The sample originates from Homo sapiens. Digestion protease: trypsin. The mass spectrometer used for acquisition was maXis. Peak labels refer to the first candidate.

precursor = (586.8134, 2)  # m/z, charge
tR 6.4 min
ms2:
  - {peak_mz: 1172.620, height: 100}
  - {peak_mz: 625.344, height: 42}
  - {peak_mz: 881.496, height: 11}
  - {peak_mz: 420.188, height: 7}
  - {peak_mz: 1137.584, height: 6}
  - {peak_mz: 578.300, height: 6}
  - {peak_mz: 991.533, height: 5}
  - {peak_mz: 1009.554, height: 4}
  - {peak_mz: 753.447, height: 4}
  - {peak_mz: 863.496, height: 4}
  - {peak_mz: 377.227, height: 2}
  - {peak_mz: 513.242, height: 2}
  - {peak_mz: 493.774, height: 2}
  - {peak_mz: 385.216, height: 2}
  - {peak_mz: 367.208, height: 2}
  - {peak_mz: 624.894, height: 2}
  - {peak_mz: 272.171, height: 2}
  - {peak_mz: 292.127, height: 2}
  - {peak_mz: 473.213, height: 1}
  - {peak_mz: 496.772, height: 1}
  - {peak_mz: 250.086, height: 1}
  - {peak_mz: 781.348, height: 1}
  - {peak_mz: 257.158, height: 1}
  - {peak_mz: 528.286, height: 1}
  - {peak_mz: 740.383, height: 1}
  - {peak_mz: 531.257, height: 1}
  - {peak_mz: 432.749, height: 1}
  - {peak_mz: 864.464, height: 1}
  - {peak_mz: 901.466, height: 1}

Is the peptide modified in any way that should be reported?
No, nothing to report.

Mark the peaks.
272.17 y2; 528.29 y5; 625.34 y6; 753.45 y7; 377.23 y7 2+; 881.50 y8; 1009.55 y9; 292.13 b2; 420.19 b3; 901.47 b8; 864.46 y8-NH3; 496.77 y9-NH3 2+; 531.26 b4-NH3; 578.30 precursor-NH3 2+; 1172.62 precursor

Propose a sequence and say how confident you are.
1. YQQKPGQAPR, probability 99%

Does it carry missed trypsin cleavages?
No site was missed.